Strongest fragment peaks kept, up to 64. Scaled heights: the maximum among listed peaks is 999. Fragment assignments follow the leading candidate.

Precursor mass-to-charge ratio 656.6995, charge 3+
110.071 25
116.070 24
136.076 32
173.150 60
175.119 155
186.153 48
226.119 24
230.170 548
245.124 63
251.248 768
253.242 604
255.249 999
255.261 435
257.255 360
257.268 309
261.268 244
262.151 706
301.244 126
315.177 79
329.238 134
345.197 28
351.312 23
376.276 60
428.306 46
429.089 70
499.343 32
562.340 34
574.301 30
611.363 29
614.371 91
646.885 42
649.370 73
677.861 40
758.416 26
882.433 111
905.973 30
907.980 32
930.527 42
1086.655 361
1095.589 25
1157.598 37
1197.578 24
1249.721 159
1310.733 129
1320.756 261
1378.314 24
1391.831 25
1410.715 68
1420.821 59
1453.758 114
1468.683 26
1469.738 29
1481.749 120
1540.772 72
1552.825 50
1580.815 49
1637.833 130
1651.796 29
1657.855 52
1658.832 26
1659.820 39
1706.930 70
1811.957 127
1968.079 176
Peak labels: y1 +R at 175.12, y2 +S at 262.15, y8 at 882.43, y10^2 +K[TMT6plex]D at 677.86, y11 +D at 1469.74, y12 +A at 1540.77, b1 +[TMT6plex]-V at 329.24, b2 +V at 428.31, b3 +A at 499.34, b4 +D at 614.37, b6 +K[TMT6plex]D at 1086.66, b7 +Y at 1249.72, b8 +A at 1320.76, b12 at 1706.93, y2-17 at 245.12, a1 at 301.24, precursor at 1968.08, imm. Y at 136.08, intact tag at 230.17
Shortlist:
* [TMT6plex]-VVADK[TMT6plex]DYAVTAN[Deamidated]SR	0.98
Mods: a TMT 6/10/11-plex tag on the N-terminus, a TMT 6/10/11-plex tag on K5 and deamidation on N12 | Monoisotopic mass: 1967.0730 Da | Share of listed intensity explained: 36% | Cleavages seen: 9 of 13 | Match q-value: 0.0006 | Protein: L-lactate dehydrogenase (A0A3Q2GQM8) | Residues: 78-91 | Taxon: Cyprinodon variegatus | Observed mass: 1967.077 Da | Residues whose order the peaks leave open: K5-D6, V9-N12

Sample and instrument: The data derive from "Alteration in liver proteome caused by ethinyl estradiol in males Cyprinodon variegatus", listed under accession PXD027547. The sample was prepared from Cyprinodon variegatus. Peptides were generated by digestion with trypsin. Mass spectrometer used: LTQ Orbitrap Elite.